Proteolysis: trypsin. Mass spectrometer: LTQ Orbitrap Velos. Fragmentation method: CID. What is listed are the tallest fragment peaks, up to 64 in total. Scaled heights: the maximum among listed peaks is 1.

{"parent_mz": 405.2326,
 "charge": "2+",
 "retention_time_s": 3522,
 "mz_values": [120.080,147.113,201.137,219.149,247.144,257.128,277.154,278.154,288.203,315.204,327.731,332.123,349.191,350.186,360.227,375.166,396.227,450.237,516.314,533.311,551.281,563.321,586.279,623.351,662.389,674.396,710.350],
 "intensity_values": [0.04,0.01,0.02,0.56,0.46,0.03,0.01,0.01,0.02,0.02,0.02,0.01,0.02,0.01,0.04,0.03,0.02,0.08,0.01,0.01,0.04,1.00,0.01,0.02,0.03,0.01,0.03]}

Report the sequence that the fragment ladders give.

The neutral mass calculated from the precursor m/z 405.2326 and charge 2+ is 808.451 Da.

For the y series, read from the C-terminus and start from water plus a proton (19.018):
y1 147.113: +128.095 = K
y2 278.154: +131.041 = M
y3 349.191: +71.037 = A
y4 450.237: +101.046 = T
y5 563.321: +113.084 = L/I
y6 662.389: +99.068 = V
From the last y ion to the intact peptide (MH+): 147.07 = F

Reading from the N-terminal end, the b series starts at a proton (1.007):
b2 247.144: +246.137 = a mass that would fit F + V
b3 360.227: +113.083 = L/I

matched_peptide = FVITAMK; calculated_mass = 808.452 Da. The steps do not tell L from I, so the letters chosen there are not shown by the ladders.

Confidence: confident
Identified fragments: 563.321 is y5; 219.149 is a2; 247.144 is b2; 450.237 is y4; 120.080 is F immonium; 360.227 is b3; 662.389 is y6; 349.191 is y3; 396.227 is precursor-H2O++; 147.113 is y1; 278.154 is y2